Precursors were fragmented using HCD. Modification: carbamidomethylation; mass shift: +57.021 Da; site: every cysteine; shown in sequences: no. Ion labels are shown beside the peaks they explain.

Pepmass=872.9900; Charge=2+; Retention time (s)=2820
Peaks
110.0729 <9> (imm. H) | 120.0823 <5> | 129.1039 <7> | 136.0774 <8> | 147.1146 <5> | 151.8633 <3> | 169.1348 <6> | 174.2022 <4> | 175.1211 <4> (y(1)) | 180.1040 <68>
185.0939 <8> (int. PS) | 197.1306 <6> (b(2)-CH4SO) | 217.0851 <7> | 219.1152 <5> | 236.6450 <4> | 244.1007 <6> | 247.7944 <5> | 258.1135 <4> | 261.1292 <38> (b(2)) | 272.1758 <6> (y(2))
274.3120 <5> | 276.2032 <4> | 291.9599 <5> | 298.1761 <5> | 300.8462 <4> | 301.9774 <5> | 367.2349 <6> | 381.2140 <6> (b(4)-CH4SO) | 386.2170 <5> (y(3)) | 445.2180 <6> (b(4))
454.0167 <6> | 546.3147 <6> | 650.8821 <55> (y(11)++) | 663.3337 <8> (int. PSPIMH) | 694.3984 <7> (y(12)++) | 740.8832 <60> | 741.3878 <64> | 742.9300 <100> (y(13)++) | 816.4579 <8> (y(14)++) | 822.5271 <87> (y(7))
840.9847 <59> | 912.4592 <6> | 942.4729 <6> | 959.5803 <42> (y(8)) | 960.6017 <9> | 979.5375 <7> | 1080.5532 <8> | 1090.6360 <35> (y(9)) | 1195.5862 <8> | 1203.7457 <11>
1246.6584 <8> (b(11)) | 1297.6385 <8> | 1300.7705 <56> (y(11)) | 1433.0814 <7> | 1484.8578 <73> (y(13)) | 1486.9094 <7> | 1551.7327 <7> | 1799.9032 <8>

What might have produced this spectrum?
LM[+15.9949]PSPIMHPLILNPR
Posterior probability: 99%

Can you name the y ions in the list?
y1, y2, y3, y7, y8, y9, y11, y12, y13 and y14.

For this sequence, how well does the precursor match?
The calculated value is m/z 872.9837, and the resulting error is +7.2 ppm.